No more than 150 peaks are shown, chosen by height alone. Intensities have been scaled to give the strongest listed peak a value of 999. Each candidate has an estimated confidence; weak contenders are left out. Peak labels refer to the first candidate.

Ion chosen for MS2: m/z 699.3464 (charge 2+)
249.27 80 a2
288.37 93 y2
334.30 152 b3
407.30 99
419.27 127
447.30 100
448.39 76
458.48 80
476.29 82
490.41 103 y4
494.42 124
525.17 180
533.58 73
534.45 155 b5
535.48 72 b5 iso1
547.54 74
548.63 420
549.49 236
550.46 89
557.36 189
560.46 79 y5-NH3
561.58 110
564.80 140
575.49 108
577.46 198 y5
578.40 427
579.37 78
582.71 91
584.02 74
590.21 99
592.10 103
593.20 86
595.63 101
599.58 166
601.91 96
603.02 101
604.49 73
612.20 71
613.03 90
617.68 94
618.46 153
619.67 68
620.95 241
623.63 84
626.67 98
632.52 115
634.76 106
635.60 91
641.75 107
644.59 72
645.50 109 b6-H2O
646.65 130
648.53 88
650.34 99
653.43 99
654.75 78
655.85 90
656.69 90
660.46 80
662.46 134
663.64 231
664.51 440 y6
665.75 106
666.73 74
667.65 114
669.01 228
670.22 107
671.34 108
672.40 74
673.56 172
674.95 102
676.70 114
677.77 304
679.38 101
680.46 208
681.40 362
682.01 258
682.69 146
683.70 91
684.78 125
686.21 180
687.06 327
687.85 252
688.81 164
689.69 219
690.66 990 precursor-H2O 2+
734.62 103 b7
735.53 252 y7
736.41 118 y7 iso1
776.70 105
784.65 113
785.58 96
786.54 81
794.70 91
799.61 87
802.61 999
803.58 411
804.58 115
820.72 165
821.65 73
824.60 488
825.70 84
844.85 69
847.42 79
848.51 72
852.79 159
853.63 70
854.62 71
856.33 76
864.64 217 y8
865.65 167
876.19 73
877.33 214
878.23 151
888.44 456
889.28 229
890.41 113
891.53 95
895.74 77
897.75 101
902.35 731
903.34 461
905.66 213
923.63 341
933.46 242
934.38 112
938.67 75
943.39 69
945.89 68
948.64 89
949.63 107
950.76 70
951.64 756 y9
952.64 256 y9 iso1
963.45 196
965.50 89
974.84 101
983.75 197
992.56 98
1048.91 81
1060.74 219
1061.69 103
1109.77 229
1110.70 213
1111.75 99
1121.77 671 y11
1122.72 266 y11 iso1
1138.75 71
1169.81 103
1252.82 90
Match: YLGLSEASSSDIR
Probability correct: 0.99
Calculated monoisotopic mass: 1396.6834 Da
Cleavages seen: 9 of 12
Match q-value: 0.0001

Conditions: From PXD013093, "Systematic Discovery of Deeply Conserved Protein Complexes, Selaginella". Source species: Selaginella moellendorffii. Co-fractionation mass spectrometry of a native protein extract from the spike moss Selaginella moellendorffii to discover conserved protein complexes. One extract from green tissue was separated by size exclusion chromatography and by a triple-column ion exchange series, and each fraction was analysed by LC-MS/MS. Sample conditions: run type: fraction series; material: green tissue; extract: native protein extract, size exclusion chromatography; fraction: SEC fraction 26. Enzymatic digestion was performed using trypsin. The mass spectrometer used for acquisition was Orbitrap Fusion Lumos. MS2 resolution: low (0.5 m/z tolerance).